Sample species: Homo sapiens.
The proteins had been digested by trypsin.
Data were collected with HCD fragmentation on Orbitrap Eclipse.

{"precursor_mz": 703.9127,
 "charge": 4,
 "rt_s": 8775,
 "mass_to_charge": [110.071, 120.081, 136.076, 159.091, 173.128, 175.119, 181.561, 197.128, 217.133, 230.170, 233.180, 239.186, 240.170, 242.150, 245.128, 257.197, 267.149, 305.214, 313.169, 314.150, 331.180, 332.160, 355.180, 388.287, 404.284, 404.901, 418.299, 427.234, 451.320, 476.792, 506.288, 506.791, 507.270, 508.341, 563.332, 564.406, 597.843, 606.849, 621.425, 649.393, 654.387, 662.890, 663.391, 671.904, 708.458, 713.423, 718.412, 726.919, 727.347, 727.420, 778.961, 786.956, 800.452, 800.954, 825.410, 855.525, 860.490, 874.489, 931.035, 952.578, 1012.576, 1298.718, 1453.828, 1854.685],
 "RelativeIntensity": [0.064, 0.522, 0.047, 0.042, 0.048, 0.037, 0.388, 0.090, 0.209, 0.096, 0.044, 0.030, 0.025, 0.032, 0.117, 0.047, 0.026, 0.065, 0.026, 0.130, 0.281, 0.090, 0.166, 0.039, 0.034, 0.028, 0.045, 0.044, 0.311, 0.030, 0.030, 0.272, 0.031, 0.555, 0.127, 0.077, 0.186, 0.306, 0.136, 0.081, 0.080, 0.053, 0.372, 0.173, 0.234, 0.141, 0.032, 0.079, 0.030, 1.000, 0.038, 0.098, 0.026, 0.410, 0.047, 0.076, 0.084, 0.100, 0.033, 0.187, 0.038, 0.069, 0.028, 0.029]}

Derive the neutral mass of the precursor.
Multiplying (m/z − 1.00728) by 4 gives a neutral mass of 2811.622 Da.

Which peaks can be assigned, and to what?
- y1 +K[TMTpro], 451.320
- y2 +G, 508.341
- y3 +L, 621.425
- y4 +S, 708.458
- y5 +F, 855.525
- y6 +P, 952.578
- y6++, 476.792
- b3 +[TMTpro]-K[TMTpro]C[Carbamidomethyl]D, 1012.576
- b3++, 506.791
- b4++ +I, 563.332
- b5++ +S, 606.849
- b6++ +L, 663.391
- b7 +Q, 1453.828
- b7++, 727.420
- b8++ +F, 800.954
- b9++ +F, 874.489
- b10++ +L, 931.035
- b5-H2O++, 597.843
- b6-H2O++, 654.387
- b7-H2O++, 718.412
- internal PF-CO, 217.133
- internal LQ, 242.150
- internal PF, 245.128
- internal PFS-H2O, 314.150
- internal PFS, 332.160
- F immonium, 120.081
- cleaved tag, 305.214

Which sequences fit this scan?
[TMTpro]-K[TMTpro]C[Carbamidomethyl]DISLQFFLPFSLGK[TMTpro]
Est. probability: 99%

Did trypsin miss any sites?
1, namely after K1.